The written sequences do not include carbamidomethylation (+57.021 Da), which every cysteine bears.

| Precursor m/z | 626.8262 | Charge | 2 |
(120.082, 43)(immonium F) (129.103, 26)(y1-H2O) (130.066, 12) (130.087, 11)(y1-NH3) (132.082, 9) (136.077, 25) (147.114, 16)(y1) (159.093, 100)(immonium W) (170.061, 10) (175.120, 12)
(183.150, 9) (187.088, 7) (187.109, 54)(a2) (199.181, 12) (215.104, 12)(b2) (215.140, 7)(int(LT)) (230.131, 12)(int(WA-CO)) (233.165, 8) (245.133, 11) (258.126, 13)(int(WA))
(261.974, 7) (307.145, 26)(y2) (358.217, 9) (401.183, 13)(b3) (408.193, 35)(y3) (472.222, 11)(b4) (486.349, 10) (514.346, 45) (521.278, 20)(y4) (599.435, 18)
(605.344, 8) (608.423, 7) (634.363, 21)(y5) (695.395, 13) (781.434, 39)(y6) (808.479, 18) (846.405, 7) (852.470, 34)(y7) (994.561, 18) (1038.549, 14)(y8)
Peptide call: DVWAFLLTCK (99%)
Theoretical neutral mass: 1251.6322 Da
Matched intensity: 65%
Cleavages seen: 8 of 9
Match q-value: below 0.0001
Order not fixed by the main ion series: D1-V2

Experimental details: Sample origin: Arabidopsis thaliana. Recorded for this sample: strain: Col-0; genotype: wild type; material: seedlings (cotyledons); treatment: lincomycin; time: 6 days after sowing; extract: soluble protein fraction. Peptides were generated by digestion with trypsin. Data acquired on Q Exactive.